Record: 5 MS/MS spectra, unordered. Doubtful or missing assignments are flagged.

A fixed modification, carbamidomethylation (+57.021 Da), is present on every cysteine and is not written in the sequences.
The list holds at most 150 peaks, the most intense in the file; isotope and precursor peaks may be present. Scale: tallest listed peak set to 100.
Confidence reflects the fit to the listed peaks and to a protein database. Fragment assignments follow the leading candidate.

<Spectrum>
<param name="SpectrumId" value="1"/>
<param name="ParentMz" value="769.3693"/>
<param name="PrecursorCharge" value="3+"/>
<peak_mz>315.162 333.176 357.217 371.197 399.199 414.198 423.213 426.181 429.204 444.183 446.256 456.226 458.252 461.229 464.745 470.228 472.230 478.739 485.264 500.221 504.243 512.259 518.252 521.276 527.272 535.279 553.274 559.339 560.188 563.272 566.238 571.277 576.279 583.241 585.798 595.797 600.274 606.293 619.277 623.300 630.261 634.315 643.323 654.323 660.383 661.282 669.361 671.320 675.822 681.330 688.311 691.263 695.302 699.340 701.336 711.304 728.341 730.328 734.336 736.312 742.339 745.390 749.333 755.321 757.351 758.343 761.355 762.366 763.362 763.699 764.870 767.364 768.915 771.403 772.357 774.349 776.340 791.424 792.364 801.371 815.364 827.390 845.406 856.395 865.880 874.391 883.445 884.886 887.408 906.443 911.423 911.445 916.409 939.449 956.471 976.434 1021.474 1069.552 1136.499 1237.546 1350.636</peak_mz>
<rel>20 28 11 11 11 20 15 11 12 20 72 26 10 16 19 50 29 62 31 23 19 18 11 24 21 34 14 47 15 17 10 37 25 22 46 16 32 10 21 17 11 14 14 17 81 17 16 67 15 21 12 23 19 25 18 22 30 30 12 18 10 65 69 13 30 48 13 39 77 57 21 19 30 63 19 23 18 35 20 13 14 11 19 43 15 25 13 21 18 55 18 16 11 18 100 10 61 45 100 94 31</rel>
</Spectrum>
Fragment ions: y3 +EGK (333.176); y4 +I (446.256); y5 +I (559.339); y6 +T (660.383); y7 +M (791.424); y8 +D (906.443); y9 +D (1021.474); y10 +D (1136.499); y11 +T (1237.546); y11^2+ (619.277); y12 +L (1350.636); y12^2+ (675.822); y15^2+ +WGK(+100.02) (911.423); b4 (485.264); b7 +WGK(+100.02) (956.471); b7^2+ (478.739); b8 +L (1069.552); b8^2+ (535.279); b9^2+ +T (585.798); b10^2+ +D (643.323); b12^2+ +DD (758.343); b14^2+ +MT (874.391); y3-H2O (315.162); b5-NH3 (654.323); b7-NH3 (939.449); b7-NH3^2+ (470.228); b10-H2O^2+ (634.315); b12-H2O^2+ (749.333); b14-NH3^2+ (865.880); precursor-H2O^3+ (763.362); int(EQW) (444.183); int(QWGK(+100.02)) (600.274); precursor-H2O^3+ M+1 (763.699)
Best match: VKEQWGK(+100.02)LTDDDMTIIEGK
Reliability: 90%
Next best: none in contention
Mass error: -12.4 ppm
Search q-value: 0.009
Order not shown by the fragments: V1-Q4, W5-K7, E17-K19

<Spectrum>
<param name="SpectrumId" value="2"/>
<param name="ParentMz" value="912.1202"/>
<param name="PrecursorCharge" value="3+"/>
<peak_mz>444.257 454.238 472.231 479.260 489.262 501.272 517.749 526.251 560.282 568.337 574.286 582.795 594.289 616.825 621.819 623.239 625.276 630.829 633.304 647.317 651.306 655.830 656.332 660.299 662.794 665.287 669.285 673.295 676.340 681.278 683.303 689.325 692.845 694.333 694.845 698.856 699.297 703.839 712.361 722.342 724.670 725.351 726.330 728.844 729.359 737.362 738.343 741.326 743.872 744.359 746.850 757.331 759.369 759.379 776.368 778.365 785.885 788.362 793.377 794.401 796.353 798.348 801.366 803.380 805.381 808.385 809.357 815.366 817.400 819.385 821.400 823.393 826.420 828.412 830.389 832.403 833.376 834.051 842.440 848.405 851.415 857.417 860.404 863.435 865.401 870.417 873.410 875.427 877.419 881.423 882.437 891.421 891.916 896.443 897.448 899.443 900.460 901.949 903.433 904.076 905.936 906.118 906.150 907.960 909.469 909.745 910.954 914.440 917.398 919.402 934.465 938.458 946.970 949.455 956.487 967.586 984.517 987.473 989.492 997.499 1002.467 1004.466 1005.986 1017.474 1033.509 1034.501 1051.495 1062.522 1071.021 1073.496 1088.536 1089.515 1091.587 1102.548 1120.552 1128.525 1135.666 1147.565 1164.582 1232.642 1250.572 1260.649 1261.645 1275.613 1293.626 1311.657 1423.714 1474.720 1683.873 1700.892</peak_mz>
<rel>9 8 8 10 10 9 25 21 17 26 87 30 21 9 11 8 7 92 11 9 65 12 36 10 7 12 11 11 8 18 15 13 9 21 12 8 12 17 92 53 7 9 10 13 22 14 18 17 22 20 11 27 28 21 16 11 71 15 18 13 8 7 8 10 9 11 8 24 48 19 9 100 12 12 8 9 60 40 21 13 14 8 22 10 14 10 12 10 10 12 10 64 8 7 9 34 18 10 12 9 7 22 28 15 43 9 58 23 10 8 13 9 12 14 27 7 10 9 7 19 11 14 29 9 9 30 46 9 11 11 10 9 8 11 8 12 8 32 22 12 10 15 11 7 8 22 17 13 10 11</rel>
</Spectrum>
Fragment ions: y4 (479.260); y5 +N(+0.98) (594.289); y6 +G (651.306); y9 +K(+100.02)TA (1051.495); y9^2+ (526.251); y10 +I (1164.582); y10^2+ (582.795); y11 +F (1311.657); y11^2+ (656.332); y12 +Y (1474.720); y13^2+ +L (794.401); y14 +I (1700.892); y15^2+ +N (907.960); y21^3+ (826.420); b7 (722.342); b8 +T (823.393); b10 +PN (1034.501); b10^2+ (517.749); b11 +I (1147.565); b11^2+ (574.286); b12 +L (1260.649); b12^2+ (630.829); b13 +Y (1423.714); b13^2+ (712.361); b14^2+ +F (785.885); b15 +I (1683.873); b15^2+ (842.440); b16^2+ +K(+100.02) (956.487); y9-H2O (1033.509); y11-H2O (1293.626); y11-H2O^2+ (647.317); y12-H2O^2+ (728.844); y12-NH3^2+ (729.359); y15-NH3^2+ (899.443); b8-H2O (805.381); b10-NH3 (1017.474); b12-H2O^2+ (621.819); b13-NH3^2+ (703.839); b19-NH3^2+ (1062.522); precursor-H2O^3+ (906.118); b12 M+1 (1261.645)
Best match: ADAVLHDTPNILYFIK(+100.02)TAGN(+0.98)GQFK
Reliability: 40%
Next best: none in contention

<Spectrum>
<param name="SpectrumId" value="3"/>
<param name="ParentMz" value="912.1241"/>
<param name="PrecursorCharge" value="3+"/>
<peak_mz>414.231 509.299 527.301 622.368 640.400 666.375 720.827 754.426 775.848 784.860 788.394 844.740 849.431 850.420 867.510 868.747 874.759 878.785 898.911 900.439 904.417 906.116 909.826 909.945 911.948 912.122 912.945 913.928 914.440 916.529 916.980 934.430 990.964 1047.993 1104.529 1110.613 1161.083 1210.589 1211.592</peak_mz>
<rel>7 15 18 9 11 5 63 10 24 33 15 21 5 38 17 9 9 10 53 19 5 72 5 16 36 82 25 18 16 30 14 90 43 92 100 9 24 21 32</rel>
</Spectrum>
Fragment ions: y7 (788.394); y13^2+ (720.827); y14^2+ +Q (784.860); y15^2+ +K(+100.02) (898.911); y16^2+ +A (934.430); y17^2+ +L (990.964); y18^2+ +N (1047.993); y19^2+ +L (1104.529); y20^2+ +L (1161.083); y21^2+ +T (1211.592); b4 (414.231); b6 +LL (640.400); b7 +N (754.426); b8 +L (867.510); y11-H2O (1210.589); y14-H2O^2+ (775.848); b5-H2O (509.299); precursor-H2O^3+ (906.116); precursor^3+ (912.122)
Best match: IAQTLLNLAK(+100.02)QPDAMTHPDGMQIK
Reliability: 40%
Next best: none in contention

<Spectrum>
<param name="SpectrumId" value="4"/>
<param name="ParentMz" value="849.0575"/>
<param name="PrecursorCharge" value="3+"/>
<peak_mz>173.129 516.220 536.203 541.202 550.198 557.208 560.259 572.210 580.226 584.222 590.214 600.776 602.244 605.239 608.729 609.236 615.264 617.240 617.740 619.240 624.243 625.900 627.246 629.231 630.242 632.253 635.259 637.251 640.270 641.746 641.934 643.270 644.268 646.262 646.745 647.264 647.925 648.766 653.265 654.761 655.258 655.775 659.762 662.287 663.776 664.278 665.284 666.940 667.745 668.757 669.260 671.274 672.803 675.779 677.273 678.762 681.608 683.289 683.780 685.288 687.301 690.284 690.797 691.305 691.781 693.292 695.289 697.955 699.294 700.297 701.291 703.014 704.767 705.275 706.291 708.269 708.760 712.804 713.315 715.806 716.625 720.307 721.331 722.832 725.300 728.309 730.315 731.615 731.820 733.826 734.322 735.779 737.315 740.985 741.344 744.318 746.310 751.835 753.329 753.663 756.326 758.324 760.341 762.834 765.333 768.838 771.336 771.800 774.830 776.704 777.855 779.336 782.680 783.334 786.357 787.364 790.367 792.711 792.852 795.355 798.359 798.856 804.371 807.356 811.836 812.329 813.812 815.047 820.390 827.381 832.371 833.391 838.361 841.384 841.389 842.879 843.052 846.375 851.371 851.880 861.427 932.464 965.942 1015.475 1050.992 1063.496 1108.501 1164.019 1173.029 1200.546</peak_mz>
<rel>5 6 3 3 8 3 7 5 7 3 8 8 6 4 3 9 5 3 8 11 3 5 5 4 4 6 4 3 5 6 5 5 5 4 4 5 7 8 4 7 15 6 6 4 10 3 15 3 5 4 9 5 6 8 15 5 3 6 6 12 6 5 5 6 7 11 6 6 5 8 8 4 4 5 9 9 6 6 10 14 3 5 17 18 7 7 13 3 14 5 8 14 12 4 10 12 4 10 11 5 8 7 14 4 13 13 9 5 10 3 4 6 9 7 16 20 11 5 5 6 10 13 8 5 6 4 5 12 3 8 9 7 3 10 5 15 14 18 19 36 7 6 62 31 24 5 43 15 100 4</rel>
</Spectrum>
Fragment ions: y8 (861.427); y9 +A (932.464); y10 +M (1063.496); y11 +H (1200.546); y11^2+ (600.776); y14^2+ +MLE (787.364); y15^2+ +E (851.880); y16^2+ +K(+100.02) (965.942); y17^2+ +V (1015.475); y18^2+ +A (1050.992); y19^2+ +D (1108.501); y20^2+ +E (1173.029); b5 (516.220); b13^2+ (807.356); b14^2+ +A (842.879); y20-H2O^2+ (1164.019); b13-H2O^2+ (798.359); a2 (173.129); precursor-H2O^3+ (843.052); b13-H2O^2+ M+1 (798.856)
Best match: TVEDAVK(+100.02)EMLEHMASTLAQGER
Reliability: 40%
Next best: none in contention

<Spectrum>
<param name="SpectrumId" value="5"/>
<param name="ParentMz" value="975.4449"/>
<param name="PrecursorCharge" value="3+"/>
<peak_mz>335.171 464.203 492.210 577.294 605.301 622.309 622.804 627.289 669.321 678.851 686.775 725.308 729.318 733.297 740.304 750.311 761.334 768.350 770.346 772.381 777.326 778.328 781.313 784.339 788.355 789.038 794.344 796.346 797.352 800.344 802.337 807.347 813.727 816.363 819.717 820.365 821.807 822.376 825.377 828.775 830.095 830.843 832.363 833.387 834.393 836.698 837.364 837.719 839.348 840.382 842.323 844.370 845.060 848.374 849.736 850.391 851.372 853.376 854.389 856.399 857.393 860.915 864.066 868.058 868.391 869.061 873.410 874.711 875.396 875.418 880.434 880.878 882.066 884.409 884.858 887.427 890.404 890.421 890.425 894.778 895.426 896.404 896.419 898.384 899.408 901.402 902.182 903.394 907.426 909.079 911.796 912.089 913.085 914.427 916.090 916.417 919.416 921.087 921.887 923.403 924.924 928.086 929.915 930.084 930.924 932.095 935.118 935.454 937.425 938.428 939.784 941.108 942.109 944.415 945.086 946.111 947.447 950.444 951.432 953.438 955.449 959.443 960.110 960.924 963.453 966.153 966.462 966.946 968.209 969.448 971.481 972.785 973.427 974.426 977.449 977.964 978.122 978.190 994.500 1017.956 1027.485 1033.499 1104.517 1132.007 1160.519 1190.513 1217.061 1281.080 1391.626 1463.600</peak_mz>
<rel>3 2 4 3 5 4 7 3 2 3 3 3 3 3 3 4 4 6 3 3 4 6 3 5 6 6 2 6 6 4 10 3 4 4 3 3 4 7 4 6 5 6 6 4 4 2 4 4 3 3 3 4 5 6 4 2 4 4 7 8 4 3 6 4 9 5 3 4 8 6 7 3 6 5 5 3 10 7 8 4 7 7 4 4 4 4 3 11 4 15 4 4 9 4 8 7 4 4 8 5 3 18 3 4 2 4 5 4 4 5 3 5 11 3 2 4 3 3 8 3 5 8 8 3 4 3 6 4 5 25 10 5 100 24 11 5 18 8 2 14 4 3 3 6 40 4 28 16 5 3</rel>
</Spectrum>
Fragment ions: y13^2+ (761.334); y15^2+ +LA (853.376); y18^2+ +DIT (1017.956); y19^2+ +K(+100.02) (1132.007); y20^2+ +G (1160.519); y21^2+ +L (1217.061); y23^3+ +YE (909.079); y24^2+ +G (1391.626); y24^3+ (928.086); b5 (492.210); b6 +L (605.301); b8 +GK(+100.02) (890.425); b15^2+ (825.377); y8-H2O (955.449); y9-NH3 (1027.485); y15-H2O^2+ (844.370); y17-H2O^2+ (951.432); b8-NH3 (873.410); b16-H2O^2+ (896.404); a6 (577.294); precursor-H2O^3+ (969.448)
Best match: AAGYELGK(+100.02)DITLAMDCAASEFYKDGK
Reliability: 40%
Next best: none in contention

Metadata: The twelve runs share the code Eco41 and fall into three coded groups (A, C, D), four runs each. Cleavage enzyme: trypsin.